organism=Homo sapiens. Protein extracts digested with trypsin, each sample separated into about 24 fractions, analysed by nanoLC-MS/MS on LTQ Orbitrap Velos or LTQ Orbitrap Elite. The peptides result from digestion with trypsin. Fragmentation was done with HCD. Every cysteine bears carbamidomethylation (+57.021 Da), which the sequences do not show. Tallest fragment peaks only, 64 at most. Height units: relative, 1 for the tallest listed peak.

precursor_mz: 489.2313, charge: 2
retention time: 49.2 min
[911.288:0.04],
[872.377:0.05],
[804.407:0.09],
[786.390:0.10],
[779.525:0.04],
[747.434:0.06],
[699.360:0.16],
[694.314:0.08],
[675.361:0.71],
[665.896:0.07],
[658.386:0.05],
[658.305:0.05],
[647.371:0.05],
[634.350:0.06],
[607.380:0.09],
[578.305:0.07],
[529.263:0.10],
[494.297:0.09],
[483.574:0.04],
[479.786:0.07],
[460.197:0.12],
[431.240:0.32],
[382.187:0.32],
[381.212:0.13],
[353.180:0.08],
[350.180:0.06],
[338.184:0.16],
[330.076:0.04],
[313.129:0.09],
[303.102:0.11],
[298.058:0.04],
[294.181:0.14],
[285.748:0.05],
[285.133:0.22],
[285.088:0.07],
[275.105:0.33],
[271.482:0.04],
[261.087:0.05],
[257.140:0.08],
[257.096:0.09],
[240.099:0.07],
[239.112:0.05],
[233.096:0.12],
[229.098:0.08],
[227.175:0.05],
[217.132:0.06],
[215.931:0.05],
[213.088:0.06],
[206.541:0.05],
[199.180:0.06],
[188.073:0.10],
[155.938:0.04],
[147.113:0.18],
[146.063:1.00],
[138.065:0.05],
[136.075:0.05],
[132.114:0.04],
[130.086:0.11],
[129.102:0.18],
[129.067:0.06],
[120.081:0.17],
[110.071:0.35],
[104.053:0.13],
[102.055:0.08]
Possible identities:
- (+42.01)-MEPFHFK - firm, 99%
Chemical formula: C47H64N10O11S | Calculated mass: 976.4477 Da | Bonds covered: 6 of 6 | From protein: Plasma protease C1 inhibitor (SERPING1, P05155) | Location: 310-316 | Species: Homo sapiens | Order taken from the database: none
Explained peaks:
[911.288:0.04] ?,
[872.377:0.05] ?,
[804.407:0.09] y6,
[786.390:0.10] y6-H2O,
[779.525:0.04] ?,
[747.434:0.06] ?,
[699.360:0.16] ?,
[694.314:0.08] ?,
[675.361:0.71] y5,
[665.896:0.07] ?,
[658.386:0.05] ?,
[658.305:0.05] ?,
[647.371:0.05] ?,
[634.350:0.06] ?,
[607.380:0.09] ?,
[578.305:0.07] y4,
[529.263:0.10] ?,
[494.297:0.09] ?,
[483.574:0.04] ?,
[479.786:0.07] ?,
[460.197:0.12] ?,
[431.240:0.32] y3,
[382.187:0.32] int(PFH),
[381.212:0.13] ?,
[353.180:0.08] ?,
[350.180:0.06] ?,
[338.184:0.16] y5(2+),
[330.076:0.04] ?,
[313.129:0.09] ?,
[303.102:0.11] b2,
[298.058:0.04] ?,
[294.181:0.14] y2,
[285.748:0.05] ?,
[285.133:0.22] int(FH),
[285.088:0.07] b2-H2O,
[275.105:0.33] a2,
[271.482:0.04] ?,
[261.087:0.05] ?,
[257.140:0.08] int(FH-CO),
[257.096:0.09] ?,
[240.099:0.07] ?,
[239.112:0.05] ?,
[233.096:0.12] ?,
[229.098:0.08] ?,
[227.175:0.05] ?,
[217.132:0.06] ?,
[215.931:0.05] ?,
[213.088:0.06] ?,
[206.541:0.05] ?,
[199.180:0.06] ?,
[188.073:0.10] ?,
[155.938:0.04] ?,
[147.113:0.18] y1,
[146.063:1.00] a1,
[138.065:0.05] ?,
[136.075:0.05] ?,
[132.114:0.04] ?,
[130.086:0.11] y1-NH3,
[129.102:0.18] y1-H2O,
[129.067:0.06] ?,
[120.081:0.17] immonium F,
[110.071:0.35] immonium H,
[104.053:0.13] immonium M,
[102.055:0.08] immonium E